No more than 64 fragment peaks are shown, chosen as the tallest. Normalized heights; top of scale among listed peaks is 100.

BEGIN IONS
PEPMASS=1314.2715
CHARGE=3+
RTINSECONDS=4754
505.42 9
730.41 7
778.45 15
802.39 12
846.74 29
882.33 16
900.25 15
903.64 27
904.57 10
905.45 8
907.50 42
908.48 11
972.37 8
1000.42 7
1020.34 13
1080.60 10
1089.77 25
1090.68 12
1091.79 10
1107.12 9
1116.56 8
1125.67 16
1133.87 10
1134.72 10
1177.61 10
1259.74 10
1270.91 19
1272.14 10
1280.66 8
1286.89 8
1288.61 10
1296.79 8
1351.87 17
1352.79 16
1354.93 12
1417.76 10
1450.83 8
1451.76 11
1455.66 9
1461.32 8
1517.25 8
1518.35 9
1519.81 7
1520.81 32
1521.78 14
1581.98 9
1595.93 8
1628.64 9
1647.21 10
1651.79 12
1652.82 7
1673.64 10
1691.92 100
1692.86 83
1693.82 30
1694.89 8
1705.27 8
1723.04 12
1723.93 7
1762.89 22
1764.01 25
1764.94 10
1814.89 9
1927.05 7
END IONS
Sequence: RGSGEGADAVNYETIMYEAYAPGSVAM[Oxidation]LIEC[Carbamidomethyl]LTDNR as its M+1 isotope, 0.85; another sequence or form, 0.15
Calculated mass: 3938.7761 Da
Share of listed intensity explained: 57%
Backbone bonds with an ion: 13 of 35
Protein: Probable transcriptional regulatory protein H641_01718 (H641_01718, U1F296)
Residues: 72-107
Taxon: Cutibacterium granulosum
Order not shown by the fragments: R1-D8, A9-Y12, E13-M16, A19-Y20, P22-S24, M27-I29, C31-L32, T33-R36
Annotated peaks: y15 1691.92 | y15 M+1 1692.86 | y7 907.50 | b15 or y26++ 1520.81 | y15++ 846.74 | b20++ 1089.77 | y16 M+1 1764.01 | y16 1762.89 | y11 1351.87 | y11 M+1 1352.79 | y6 778.45 | b16 1651.79 | b28-H2O++ 1451.76 | y7 M+1 908.48 | b13-H2O 1288.61 | b12 1177.61 | b20-H2O++ 1080.60 | y4 505.42 | b30++ 1581.98 | b17 1814.89 | b29++ 1517.25 | y10 1280.66 | b18++ 972.37 | y12 1450.83 | b8 730.41 | y13-H2O 1519.81 | b18-NH3 1927.05

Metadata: The sample was prepared from Cutibacterium granulosum DSM 20700. Protease used: trypsin. For these measurements the instrument was Orbitrap Fusion Lumos and fragmentation was done by CID. The fragment scans are low resolution (about ±0.5 m/z).